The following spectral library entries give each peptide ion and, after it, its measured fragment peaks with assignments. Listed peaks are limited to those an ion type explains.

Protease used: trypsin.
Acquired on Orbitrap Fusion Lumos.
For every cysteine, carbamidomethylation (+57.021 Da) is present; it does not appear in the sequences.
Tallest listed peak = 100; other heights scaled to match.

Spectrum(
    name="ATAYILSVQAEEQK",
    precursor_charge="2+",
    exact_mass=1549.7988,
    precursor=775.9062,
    masses=np.array([129.102, 136.076, 147.113, 155.081, 173.092, 207.112, 226.118, 235.107, 244.130, 336.155, 379.197, 386.204, 404.215, 407.192, 502.264, 520.278, 533.254, 604.292, 715.325, 732.349, 831.421, 918.451, 1031.535, 1144.617]),
    heights=np.array([26, 100, 22, 21, 10, 13, 63, 50, 11, 13, 30, 22, 14, 28, 13, 11, 17, 28, 17, 24, 23, 74, 80, 33]),
    annotation=["y(1)-H2O+", "imm(Y)", "y(1)+", "b(2)-H2O+", "b(2)+", "int. AY-CO", "b(3)-H2O+", "int. AY", "b(3)+", "int. TAY", "a(4)+", "y(3)-H2O+", "y(3)+", "b(4)+", "b(5)-H2O+", "b(5)+", "y(4)+", "y(5)+", "y(6)-NH3+", "y(6)+", "y(7)+", "y(8)+", "y(9)+", "y(10)+"]
)
Est. probability: 0.99

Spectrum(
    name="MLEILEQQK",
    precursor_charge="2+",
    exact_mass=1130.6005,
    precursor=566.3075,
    masses=np.array([104.053, 217.136, 245.131, 374.173, 532.273, 645.356, 711.377, 758.438, 887.478, 1000.567]),
    heights=np.array([8, 54, 15, 13, 9, 19, 100, 18, 35, 7]),
    annotation=["imm(M)", "a(2)+", "b(2)+", "b(3)+", "y(4)+", "y(5)+", "b(6)-H2O+", "y(6)+", "y(7)+", "y(8)+"]
)
Est. probability: 0.99

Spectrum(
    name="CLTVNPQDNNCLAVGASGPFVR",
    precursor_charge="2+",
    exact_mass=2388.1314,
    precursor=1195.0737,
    masses=np.array([133.043, 173.129, 175.118, 201.123, 226.118, 246.126, 274.121, 315.166, 341.145, 357.159, 375.169, 455.190, 456.229, 518.309, 569.230, 575.332, 662.362, 733.398, 790.417, 889.487, 960.525, 1073.609, 1233.643, 1347.669, 1461.727, 1576.748, 1801.855, 1915.896]),
    heights=np.array([8, 5, 24, 6, 8, 37, 36, 7, 11, 57, 48, 9, 16, 9, 8, 18, 24, 12, 100, 50, 53, 14, 24, 11, 14, 23, 49, 14]),
    annotation=["a(1)+", "int. TV-CO", "y(1)+", "int. TV", "int. PQ", "a(2)+", "b(2)+", "int. TVN", "int. PQD", "b(3)-H2O+", "b(3)+", "int. NPQD", "b(4)-H2O+", "y(4)+", "int. PQDNN", "y(5)+", "y(6)+", "y(7)+", "y(8)+", "y(9)+", "y(10)+", "y(11)+", "y(12)+", "y(13)+", "y(14)+", "y(15)+", "y(17)+", "y(18)+"]
)
Est. probability: 0.99